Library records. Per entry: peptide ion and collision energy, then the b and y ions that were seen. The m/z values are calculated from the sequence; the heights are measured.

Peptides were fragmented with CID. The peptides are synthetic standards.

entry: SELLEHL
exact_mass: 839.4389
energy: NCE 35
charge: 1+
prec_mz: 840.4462
mz_values: [269.161, 330.166, 398.203, 443.250, 511.287, 572.293, 624.372, 709.352, 753.414]
intensity_values: [21, 3, 12, 2, 12, 9, 26, 100, 2]
annotation: ["y2", "b3", "y3", "b4", "y4", "b5", "y5", "b6", "y6"]

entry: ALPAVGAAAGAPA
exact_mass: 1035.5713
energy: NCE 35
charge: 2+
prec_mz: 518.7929
mz_values: [258.145, 386.203, 452.287, 457.241, 509.308, 580.345, 585.299, 651.382, 684.367, 779.441]
intensity_values: [6, 2, 6, 84, 5, 100, 7, 3, 1, 8]
annotation: ["y3", "y5", "b5", "y6", "b6", "b7", "y8", "b8", "y9", "b10"]

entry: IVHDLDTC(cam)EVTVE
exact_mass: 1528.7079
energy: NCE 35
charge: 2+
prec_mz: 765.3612
mz_values: [247.129, 348.177, 350.219, 447.245, 465.246, 542.242, 576.288, 578.330, 591.777, 642.300, 659.285, 691.835, 693.357, 708.819, 736.318, 794.404, 837.366, 952.393, 954.435, 1083.478, 1182.546, 1283.594, 1382.662]
intensity_values: [12, 16, 5, 5, 5, 9, 33, 16, 21, 42, 5, 100, 53, 21, 9, 9, 5, 2, 9, 16, 77, 40, 2]
annotation: ["y2", "y3", "b3", "y4", "b4", "b9++", "y5", "b5", "b10++", "b11++", "y11++", "b12++", "b6", "y12++", "y6", "b7", "y7", "y8", "b8", "b9", "b10", "b11", "b12"]

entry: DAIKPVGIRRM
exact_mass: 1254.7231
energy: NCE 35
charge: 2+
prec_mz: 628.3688
mz_values: [414.747, 478.795, 535.337, 553.843, 570.855, 828.487, 950.578]
intensity_values: [3, 4, 2, 19, 100, 6, 2]
annotation: ["y7++", "y8++", "y9++", "b10++", "y10++", "y7", "b9"]

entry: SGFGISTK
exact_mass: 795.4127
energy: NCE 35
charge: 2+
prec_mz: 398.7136
mz_values: [145.061, 147.113, 248.160, 292.129, 326.687, 335.193, 349.151, 355.198, 448.277, 462.235, 505.298, 549.267, 650.314, 652.366, 709.388]
intensity_values: [23, 8, 14, 26, 64, 44, 9, 5, 14, 22, 100, 5, 8, 89, 13]
annotation: ["b2", "y1", "y2", "b3", "y6++", "y3", "b4", "y7++", "y4", "b5", "y5", "b6", "b7", "y6", "y7"]

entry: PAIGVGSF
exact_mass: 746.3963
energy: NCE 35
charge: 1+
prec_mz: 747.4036
mz_values: [253.118, 282.181, 310.140, 339.203, 409.208, 438.271, 466.230, 495.293, 579.314, 582.325, 650.351]
intensity_values: [2, 11, 6, 22, 4, 70, 24, 28, 58, 100, 5]
annotation: ["y2", "b3", "y3", "b4", "y4", "b5", "y5", "b6", "y6", "b7", "y7"]

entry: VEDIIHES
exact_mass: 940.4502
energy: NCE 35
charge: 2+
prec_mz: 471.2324
mz_values: [229.118, 235.092, 243.121, 344.145, 354.190, 372.151, 418.711, 421.698, 457.229, 485.235, 570.313, 598.320, 707.372, 713.346, 836.415, 842.389]
intensity_values: [40, 1, 2, 13, 2, 17, 10, 2, 16, 22, 5, 13, 5, 100, 1, 12]
annotation: ["b2", "y2", "y4++", "b3", "b6++", "y3", "b7++", "y7++", "b4", "y4", "b5", "y5", "b6", "y6", "b7", "y7"]

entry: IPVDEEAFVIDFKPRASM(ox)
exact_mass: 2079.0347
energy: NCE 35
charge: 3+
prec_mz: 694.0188
mz_values: [426.723, 484.237, 540.779, 577.276, 663.847, 699.366, 705.371, 763.887, 828.409, 852.440, 885.922, 901.430, 935.456, 967.467, 983.983, 1000.499, 1080.551, 1228.610]
intensity_values: [12, 4, 8, 36, 16, 4, 4, 12, 28, 16, 100, 8, 96, 8, 48, 8, 4, 4]
annotation: ["y7++", "y8++", "y9++", "y5", "y11++", "y12++", "y6", "y13++", "y14++", "y7", "y15++", "b8", "y16++", "y8", "y17++", "b9", "y9", "b11"]

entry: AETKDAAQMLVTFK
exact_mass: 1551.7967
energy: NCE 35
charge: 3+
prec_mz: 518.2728
mz_values: [201.087, 215.618, 294.181, 302.135, 304.194, 344.169, 369.715, 395.229, 408.198, 430.230, 433.744, 469.262, 473.719, 494.297, 504.781, 530.261, 562.294, 579.795, 607.381, 616.294, 626.342, 630.319, 676.866, 687.331, 703.853, 738.422, 741.387, 815.389, 866.480, 946.430]
intensity_values: [18, 2, 4, 2, 3, 9, 15, 19, 23, 2, 25, 3, 25, 44, 2, 14, 2, 12, 46, 5, 8, 5, 100, 18, 1, 57, 5, 20, 6, 8]
annotation: ["b2", "b4++", "y2", "b3", "y5++", "b7++", "y6++", "y3", "b8++", "b4", "y7++", "y8++", "b9++", "y4", "y9++", "b10++", "y10++", "b11++", "y5", "b6", "y11++", "b12++", "y12++", "b7", "b13++", "y6", "y13++", "b8", "y7", "b9"]

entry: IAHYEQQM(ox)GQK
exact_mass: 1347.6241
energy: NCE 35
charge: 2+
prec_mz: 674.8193
mz_values: [304.147, 322.187, 332.193, 435.709, 479.228, 485.251, 514.229, 582.759, 601.767, 607.287, 614.293, 618.277, 735.345, 742.352, 864.388, 870.410, 1017.446, 1027.451, 1074.467, 1164.510, 1202.526]
intensity_values: [5, 22, 4, 1, 6, 9, 1, 100, 5, 13, 12, 23, 9, 6, 27, 6, 4, 35, 1, 5, 8]
annotation: ["y5++", "b3", "y3", "b7++", "y4", "b4", "y8++", "y9++", "b10++", "y5", "b5", "y10++", "y6", "b6", "y7", "b7", "b8", "y8", "b9", "y9", "b10"]

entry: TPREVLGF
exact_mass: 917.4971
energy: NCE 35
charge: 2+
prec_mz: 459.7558
mz_values: [166.086, 223.108, 336.192, 348.706, 355.209, 377.216, 409.232, 435.260, 484.251, 583.320, 696.404, 720.404, 753.425]
intensity_values: [28, 55, 13, 3, 3, 2, 7, 2, 2, 30, 100, 3, 43]
annotation: ["y1", "y2", "y3", "b6++", "b3", "b7++", "y7++", "y4", "b4", "b5", "b6", "y6", "b7"]

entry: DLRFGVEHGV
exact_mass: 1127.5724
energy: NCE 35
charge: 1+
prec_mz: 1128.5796
mz_values: [597.299, 688.378, 744.367, 817.420, 900.469, 954.479, 1011.501, 1013.553]
intensity_values: [1, 2, 3, 18, 3, 2, 3, 100]
annotation: ["y6", "b6", "y7", "b7", "y8", "b8", "b9", "y9"]

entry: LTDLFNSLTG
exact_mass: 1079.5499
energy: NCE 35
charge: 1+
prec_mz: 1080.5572
mz_values: [330.166, 443.250, 491.246, 590.318, 638.314, 704.361, 751.398, 791.393, 866.425, 904.477, 1005.525]
intensity_values: [1, 2, 3, 6, 6, 12, 3, 26, 3, 100, 73]
annotation: ["b3", "b4", "y5", "b5", "y6", "b6", "y7", "b7", "y8", "b8", "b9"]

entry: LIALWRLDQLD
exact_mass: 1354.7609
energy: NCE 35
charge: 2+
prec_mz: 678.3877
mz_values: [227.175, 247.129, 298.213, 375.187, 380.203, 411.297, 433.784, 473.243, 490.214, 491.298, 529.785, 555.327, 565.304, 597.376, 603.298, 611.869, 621.846, 753.477, 759.400, 866.561, 945.479, 981.588, 1058.563, 1109.647, 1129.600, 1222.731, 1242.684]
intensity_values: [5, 10, 7, 5, 2, 4, 2, 2, 8, 3, 6, 44, 22, 32, 34, 100, 33, 12, 12, 18, 26, 13, 11, 40, 22, 2, 2]
annotation: ["b2", "y2", "b3", "y3", "y6++", "b4", "b7++", "y7++", "y4", "b8++", "y8++", "b9++", "y9++", "b5", "y5", "b10++", "y10++", "b6", "y6", "b7", "y7", "b8", "y8", "b9", "y9", "b10", "y10"]